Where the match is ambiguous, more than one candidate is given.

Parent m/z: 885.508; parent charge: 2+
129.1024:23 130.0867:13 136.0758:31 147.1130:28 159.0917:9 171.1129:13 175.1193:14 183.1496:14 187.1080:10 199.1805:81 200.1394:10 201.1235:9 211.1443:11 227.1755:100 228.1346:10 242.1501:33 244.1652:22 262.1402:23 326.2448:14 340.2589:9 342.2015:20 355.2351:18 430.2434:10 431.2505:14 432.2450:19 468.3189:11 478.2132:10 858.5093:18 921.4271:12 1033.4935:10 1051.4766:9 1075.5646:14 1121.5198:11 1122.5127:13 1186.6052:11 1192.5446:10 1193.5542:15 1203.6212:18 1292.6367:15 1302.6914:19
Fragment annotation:
147.1130: y1 +K
262.1402: y2 +D
432.2450: y4 +AV
1075.5646: y10
1203.6212: y11 +Q
1302.6914: y12 +V
227.1755: b2 +LL
340.2589: b3 +L
468.3189: b4 +Q
129.1024: y1-H2O
130.0867: y1-NH3
1186.6052: y11-NH3
199.1805: a2
171.1129: int(AV)
200.1394: int(QV-CO)
228.1346: int(QV)
242.1501: int(LQ)
355.2351: int(LLQ)
Peptide matches:
- LLLQVQDASK(+58.01)AIAVDK - moderate, 65%
- something else - very low, 35%

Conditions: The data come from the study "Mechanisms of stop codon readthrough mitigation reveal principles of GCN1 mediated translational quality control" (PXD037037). Species listed for the study: Caenorhabditis elegans and Homo sapiens. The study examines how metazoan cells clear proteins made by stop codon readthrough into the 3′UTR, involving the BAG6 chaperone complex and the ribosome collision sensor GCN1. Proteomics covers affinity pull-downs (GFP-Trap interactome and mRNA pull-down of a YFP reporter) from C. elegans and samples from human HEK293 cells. The protease here was trypsin. For these measurements the instrument was Q Exactive HF and fragmentation was done by HCD.